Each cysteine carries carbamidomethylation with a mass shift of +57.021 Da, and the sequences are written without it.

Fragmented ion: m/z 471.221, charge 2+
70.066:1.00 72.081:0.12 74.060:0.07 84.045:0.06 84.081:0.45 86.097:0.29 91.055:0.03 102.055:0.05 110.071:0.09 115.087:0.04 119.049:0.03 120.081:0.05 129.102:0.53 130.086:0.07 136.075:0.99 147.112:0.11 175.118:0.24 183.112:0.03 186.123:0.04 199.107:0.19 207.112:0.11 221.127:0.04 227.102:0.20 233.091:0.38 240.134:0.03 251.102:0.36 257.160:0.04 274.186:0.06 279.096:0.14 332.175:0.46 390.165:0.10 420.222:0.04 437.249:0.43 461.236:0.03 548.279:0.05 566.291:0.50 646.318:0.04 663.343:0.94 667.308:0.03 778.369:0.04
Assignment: YDPEYVR
Confidence in the match: near certain
Also possible: none found
Formula: C43H60N10O14
Calculated mass: 940.4290 Da
Matched intensity: 71%
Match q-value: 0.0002
Protein: AAEL008497-PA (AaeL_AAEL008497, A0A1S4FJN2)
Protein positions: 23-29
Species: Aedes aegypti
Peak assignments:
70.066	imm(P)
136.075	imm(Y)
663.343	y5
566.291	y4
332.175	y5 2+
437.249	y3
251.102	a2
175.118	y1
227.102	PE internal
199.107	PE-CO internal
279.096	b2
72.081	imm(V)
390.165	PEY internal
274.186	y2
84.045	imm(E-H2O)
548.279	y4-H2O
102.055	imm(E)
646.318	y5-NH3
778.369	y6
420.222	y3-NH3
257.160	y2-NH3

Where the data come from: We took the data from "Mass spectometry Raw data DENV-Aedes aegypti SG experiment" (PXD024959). Species listed for the study: Aedes aegypti and Dengue virus. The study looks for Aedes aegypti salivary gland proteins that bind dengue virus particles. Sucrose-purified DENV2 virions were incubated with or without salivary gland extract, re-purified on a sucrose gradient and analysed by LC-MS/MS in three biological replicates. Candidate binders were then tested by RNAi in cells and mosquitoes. Peptides were generated by digestion with trypsin.